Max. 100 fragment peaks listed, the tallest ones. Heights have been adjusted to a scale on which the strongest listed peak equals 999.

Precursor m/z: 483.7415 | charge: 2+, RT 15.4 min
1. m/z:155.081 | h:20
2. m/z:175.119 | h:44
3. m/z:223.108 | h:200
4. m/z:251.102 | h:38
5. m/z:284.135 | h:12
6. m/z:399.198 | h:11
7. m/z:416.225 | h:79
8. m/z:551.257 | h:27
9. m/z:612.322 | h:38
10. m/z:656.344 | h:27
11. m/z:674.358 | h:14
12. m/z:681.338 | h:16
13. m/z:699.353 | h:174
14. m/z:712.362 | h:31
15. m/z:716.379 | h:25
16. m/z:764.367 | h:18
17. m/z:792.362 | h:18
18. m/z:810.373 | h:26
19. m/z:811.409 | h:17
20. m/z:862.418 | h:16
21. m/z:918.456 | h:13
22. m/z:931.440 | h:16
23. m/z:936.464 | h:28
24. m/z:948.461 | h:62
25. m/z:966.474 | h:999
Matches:
- SYSGRPGSR [75%]
Observed mass: 965.468 Da
Assigned peaks: 175.119 is y1, 223.108 is a2, 251.102 is b2, 399.198 is y4-NH3, 416.225 is y4, 551.257 is b5, 612.322 is y6-NH3, 699.353 is y7-NH3, 716.379 is y7, 764.367 is a8, 792.362 is b8, 862.418 is y8-NH3, 966.474 is precursor

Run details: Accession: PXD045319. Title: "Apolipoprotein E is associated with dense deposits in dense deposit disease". The sample originates from Homo sapiens. Recorded for this sample: material: laser-microdissected glomeruli (FFPE kidney biopsy); clinical group: C3 glomerulonephritis. The protease used was trypsin.